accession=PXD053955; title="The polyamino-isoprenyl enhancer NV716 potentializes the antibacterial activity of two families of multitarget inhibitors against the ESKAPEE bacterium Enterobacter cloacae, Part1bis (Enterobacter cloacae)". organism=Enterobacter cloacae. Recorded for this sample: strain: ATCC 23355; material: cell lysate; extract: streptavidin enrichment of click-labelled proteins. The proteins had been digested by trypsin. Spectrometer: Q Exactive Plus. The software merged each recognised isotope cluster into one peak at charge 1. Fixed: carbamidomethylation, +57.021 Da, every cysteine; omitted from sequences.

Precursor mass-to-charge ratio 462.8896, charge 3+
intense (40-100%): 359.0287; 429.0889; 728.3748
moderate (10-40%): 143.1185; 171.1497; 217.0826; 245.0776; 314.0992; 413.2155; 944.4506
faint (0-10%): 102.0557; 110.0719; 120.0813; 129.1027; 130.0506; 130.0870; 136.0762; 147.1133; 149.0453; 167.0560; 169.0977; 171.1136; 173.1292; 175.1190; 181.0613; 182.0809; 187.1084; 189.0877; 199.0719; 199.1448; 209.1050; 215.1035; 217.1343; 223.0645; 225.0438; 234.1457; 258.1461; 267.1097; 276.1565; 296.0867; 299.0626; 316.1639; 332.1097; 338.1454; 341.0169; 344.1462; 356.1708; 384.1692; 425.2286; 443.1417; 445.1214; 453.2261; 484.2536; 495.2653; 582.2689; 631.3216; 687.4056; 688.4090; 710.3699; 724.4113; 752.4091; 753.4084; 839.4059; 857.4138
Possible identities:
1. VVDESEPFAHEK | 0.99
Mods: none | Molecular formula: C61H91N15O22 | Calculated monoisotopic mass: 1385.6463 Da | Error: +0.5 ppm | Bond coverage: 9 of 11 | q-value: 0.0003
Matched peaks: y(1) at 147.11; y(2) at 276.16; y(3) at 413.22; y(4) at 484.25; y(5) at 631.32; y(5)++ at 316.16; y(6) at 728.37; y(7) at 857.41; y(8) at 944.45; b(2) at 199.14; y(1)-H2O at 129.10; y(1)-NH3 at 130.09; y(2)-H2O at 258.15; y(6)-H2O at 710.37; y(7)-H2O at 839.41; a(2) at 171.15; DES-H2O internal at 314.10; DES internal at 332.11; AHE internal at 338.15; VDE internal at 344.15; FAH internal at 356.17; PFAH internal at 453.23; PFAHE internal at 582.27; imm. E at 102.06; imm. H at 110.07; imm. F at 120.08